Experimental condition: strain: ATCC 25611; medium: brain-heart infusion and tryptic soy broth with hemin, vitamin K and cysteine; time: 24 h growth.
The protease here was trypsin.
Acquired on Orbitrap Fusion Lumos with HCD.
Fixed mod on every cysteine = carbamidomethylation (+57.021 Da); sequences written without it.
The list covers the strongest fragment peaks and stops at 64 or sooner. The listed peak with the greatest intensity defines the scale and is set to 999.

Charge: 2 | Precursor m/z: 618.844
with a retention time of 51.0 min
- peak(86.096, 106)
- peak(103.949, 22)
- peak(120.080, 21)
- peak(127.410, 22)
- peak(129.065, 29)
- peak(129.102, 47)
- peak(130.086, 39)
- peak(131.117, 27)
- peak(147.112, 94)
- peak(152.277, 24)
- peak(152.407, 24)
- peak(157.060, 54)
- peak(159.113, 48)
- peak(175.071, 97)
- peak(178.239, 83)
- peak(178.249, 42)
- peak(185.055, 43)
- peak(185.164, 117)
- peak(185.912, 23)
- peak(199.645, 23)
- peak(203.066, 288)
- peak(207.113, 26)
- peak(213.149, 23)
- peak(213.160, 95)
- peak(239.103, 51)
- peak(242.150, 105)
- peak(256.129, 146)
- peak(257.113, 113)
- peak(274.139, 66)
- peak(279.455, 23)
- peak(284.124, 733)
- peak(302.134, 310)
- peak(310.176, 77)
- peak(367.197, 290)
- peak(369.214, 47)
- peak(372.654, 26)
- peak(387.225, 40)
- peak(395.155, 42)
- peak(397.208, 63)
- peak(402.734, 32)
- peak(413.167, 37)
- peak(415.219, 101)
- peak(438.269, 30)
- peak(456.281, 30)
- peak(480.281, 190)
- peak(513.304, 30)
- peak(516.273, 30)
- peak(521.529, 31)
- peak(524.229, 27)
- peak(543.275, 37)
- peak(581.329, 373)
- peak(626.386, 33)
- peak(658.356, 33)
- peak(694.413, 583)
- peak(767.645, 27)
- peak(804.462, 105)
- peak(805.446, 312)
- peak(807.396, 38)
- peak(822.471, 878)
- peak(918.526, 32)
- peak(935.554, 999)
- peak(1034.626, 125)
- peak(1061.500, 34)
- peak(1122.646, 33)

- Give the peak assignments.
  147.112	y1
310.176	y2
367.197	y3
480.281	y4
581.329	y5
694.413	y6
822.471	y7
935.554	y8
1034.626	y9
203.066	b2
302.134	b3
415.219	b4
543.275	b5
129.102	y1-H2O
130.086	y1-NH3
804.462	y7-H2O
805.446	y7-NH3
402.734	y7-H2O^2
918.526	y8-NH3
185.055	b2-H2O
284.124	b3-H2O
397.208	b4-H2O
175.071	a2
274.139	a3
387.225	a4
185.164	VL-CO internal
213.160	VL internal
242.150	LQ internal
456.281	LQIT internal
86.096	L/I immonium

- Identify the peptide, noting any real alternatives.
  N(deam)SVLQITLGYK (confidence 98%)

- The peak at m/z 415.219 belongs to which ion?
  The peak at m/z 415.219 is the ion b4, which here means the first 4 residues (NSVL), charge 1+.